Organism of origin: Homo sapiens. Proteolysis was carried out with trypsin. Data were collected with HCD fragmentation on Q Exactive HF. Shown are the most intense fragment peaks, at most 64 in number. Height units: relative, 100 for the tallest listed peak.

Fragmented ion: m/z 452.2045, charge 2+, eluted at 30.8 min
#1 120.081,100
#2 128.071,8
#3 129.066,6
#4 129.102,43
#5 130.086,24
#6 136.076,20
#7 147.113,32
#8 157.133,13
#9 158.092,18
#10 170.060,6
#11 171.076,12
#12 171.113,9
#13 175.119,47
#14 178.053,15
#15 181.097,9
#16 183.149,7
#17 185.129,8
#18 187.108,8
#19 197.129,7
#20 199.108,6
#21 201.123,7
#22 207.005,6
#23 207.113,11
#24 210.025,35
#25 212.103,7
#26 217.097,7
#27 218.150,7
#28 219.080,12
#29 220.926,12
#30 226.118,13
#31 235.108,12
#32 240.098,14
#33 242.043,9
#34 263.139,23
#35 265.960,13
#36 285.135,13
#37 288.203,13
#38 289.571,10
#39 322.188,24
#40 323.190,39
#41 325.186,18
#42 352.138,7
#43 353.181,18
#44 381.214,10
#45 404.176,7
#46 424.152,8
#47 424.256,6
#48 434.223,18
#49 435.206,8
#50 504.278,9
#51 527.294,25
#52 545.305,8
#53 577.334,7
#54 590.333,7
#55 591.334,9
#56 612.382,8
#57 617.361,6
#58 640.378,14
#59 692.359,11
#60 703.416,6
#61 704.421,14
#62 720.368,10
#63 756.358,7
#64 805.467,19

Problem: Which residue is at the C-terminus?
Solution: Lysine, i.e. K.

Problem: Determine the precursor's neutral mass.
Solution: 902.394 Da [(m/z − 1.00728) × 2].

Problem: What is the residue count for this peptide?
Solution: 7 residues long.

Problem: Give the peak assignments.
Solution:
120.08: F immonium
129.10: y1-H2O
147.11: y1
130.09: y1-NH3
692.36: y6-CH4SO
381.21: y3
756.36: y6
197.13: b2-CH4SO

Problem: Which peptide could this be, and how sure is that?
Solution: {"M(+15.99)LDM(+15.99)SFK": 0.90}

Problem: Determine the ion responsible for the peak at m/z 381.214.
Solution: Peak m/z 381.214 -> y3: the last 3 residues (SFK), charge 1+.

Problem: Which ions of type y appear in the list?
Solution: y1, y3 and y6.

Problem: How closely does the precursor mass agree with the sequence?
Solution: Error in ppm: +7.4 (calculated m/z 452.2012).

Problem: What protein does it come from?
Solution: Nesprin-2 (SYNE2, Q8WXH0), residues 1383 to 1389.